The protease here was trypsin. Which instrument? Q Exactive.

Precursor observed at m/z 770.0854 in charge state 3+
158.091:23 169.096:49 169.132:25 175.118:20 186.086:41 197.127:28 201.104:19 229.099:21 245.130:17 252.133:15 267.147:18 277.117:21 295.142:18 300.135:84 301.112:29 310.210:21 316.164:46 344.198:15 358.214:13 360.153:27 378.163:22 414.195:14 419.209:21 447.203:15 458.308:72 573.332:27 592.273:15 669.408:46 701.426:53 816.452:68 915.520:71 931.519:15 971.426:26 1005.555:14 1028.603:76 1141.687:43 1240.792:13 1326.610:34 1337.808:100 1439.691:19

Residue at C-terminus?
R, arginine.

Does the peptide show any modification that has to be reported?
No, there is none to report.

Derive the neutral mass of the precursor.
That works out to 2307.234 Da: (m/z − 1.00728) × 3.

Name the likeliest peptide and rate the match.
1) MPAFFETFPVILVDKDGIIR [almost certain, 99%]

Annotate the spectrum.
158.091  y1-NH3
169.096  internal PA
169.132  internal PV-CO
175.118  y1
197.127  internal PV
201.104  a2
229.099  b2
267.147  internal FF-CO
277.117  internal FE
295.142  internal FF
300.135  b3
310.210  internal PVI
316.164  internal PAF
344.198  internal FPV
360.153  internal FET-H2O
378.163  internal FET
419.209  a4
447.203  b4
458.308  y4
573.332  y5
592.273  internal PAFFE
669.408  y12 2+
701.426  y6
816.452  y7
915.520  y8
931.519  y16 2+
971.426  b8
1028.603  y9
1141.687  y10
1337.808  y12